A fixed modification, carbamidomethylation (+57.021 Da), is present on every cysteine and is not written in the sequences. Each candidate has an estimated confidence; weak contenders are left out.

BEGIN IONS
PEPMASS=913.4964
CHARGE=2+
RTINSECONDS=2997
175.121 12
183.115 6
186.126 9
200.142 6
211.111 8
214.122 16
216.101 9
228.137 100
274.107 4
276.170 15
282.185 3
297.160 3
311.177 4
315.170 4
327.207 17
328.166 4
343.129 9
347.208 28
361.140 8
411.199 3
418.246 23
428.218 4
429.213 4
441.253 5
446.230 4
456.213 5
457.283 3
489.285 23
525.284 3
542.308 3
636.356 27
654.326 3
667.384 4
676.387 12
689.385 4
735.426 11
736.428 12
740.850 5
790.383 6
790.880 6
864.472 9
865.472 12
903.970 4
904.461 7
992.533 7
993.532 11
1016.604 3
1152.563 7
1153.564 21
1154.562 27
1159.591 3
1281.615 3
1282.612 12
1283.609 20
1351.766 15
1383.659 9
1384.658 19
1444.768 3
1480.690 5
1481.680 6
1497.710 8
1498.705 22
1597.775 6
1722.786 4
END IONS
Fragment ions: 1351.766 [y12], 175.121 [y1], 676.387 [y12++], 343.129 [b4-H2O], 361.140 [b4], 456.213 [b5-H2O], 667.384 [y12-H2O++], 689.385 [y6], 274.107 [b3], 1016.604 [y9]
ID: SGESIPTHTLIWTAGVR picked at isotope +1 [fairly confident, 85%]
Modified residues: none
Formula: C81H129N23O25
Observed mass: 1824.978 Da (M+1 peak)
Probably co-isolated: INVNTECQEVFAAATR, 2+, precursor 911.95. Ions: 228.137 [b2], 276.170 [y2], 327.207 [b3], 347.208 [y3], 418.246 [y4], 441.253 [b4], 489.285 [y5], 636.356 [y6], 735.426 [y7], 864.472 [y8], 992.533 [y9], 1152.563 [y10]

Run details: Sample conditions: material: bacterial cells; medium: meat simulation medium; time: exponential growth phase. For digestion, trypsin was used. Mass spectrometer: Q Exactive HF-X. Fragmentation method: HCD.